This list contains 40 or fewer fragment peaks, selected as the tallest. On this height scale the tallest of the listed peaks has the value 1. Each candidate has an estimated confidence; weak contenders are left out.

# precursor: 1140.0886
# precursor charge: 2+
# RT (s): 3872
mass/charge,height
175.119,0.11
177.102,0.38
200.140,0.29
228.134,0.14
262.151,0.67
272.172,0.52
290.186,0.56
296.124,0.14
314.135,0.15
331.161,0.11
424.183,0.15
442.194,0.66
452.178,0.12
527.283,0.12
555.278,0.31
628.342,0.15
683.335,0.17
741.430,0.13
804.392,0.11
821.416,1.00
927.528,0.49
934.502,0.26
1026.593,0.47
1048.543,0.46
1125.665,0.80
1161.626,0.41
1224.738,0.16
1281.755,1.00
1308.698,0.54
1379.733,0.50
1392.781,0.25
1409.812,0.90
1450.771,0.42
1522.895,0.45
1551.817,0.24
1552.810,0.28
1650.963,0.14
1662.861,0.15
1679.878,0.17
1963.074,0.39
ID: (cam)-GLDGSLQTAAFLNLPSLFDSR 35%
Neutral mass: 2278.163 Da
Labelled peaks: [(175.119, "y1"), (262.151, "y2"), (821.416, "y7"), (934.502, "y8"), (1048.543, "y9"), (1161.626, "y10"), (1308.698, "y11"), (1379.733, "y12"), (1450.771, "y13"), (1551.817, "y14"), (1679.878, "y15"), (228.134, "b2"), (804.392, "y7-NH3"), (1662.861, "y15-NH3"), (200.140, "a2"), (1552.810, "y14 M+1")]

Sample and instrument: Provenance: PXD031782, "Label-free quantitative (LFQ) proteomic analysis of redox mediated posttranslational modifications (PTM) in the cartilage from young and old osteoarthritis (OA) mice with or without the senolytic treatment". The sample under study is from Mus musculus. Sample conditions: strain: C57BL/6; material: knee joint cartilage; health: osteoarthritis (anterior cruciate ligament transection). The sample was digested using trypsin. Spectra from Q Exactive HF.